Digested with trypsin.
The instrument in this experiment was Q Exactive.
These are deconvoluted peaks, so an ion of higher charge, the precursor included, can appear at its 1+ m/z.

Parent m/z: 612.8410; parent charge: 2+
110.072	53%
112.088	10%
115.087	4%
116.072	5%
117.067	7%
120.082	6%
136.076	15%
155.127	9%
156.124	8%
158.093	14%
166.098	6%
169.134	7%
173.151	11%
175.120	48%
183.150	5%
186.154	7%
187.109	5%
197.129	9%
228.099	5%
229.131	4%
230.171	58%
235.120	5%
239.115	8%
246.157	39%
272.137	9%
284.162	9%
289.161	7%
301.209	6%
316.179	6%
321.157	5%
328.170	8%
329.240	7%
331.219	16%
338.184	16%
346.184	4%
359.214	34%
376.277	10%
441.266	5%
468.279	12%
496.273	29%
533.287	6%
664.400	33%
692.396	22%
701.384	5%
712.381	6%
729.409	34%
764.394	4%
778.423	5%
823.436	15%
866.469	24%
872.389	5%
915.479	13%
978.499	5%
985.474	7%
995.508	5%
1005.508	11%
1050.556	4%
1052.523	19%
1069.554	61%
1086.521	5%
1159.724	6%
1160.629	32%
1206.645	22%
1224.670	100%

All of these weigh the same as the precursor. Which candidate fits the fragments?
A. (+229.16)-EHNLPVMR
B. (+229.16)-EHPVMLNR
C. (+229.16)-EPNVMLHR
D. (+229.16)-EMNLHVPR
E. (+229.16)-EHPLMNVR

B fits best. How many b and y ions match? 6 for A, 10 for B, 4 for C, 4 for D and 6 for E.

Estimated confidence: almost certain, 99%
Fragment assignments: immonium H = 110.072 | immonium R-NH3 = 112.088 | y1-NH3 = 158.093 | y1 = 175.120 | cleaved tag = 230.171 | y2-NH3 = 272.137 | y2 = 289.161 | int PVM = 328.170 | a1 = 331.219 | b1 = 359.214 | a2 = 468.279 | b2 = 496.273 | y4 = 533.287 | a4 = 664.400 | b4 = 692.396 | y6-NH3 = 712.381 | y6 = 729.409 | b5 = 823.436 | y7 = 866.469 | b7 = 1050.556 | p = 1224.670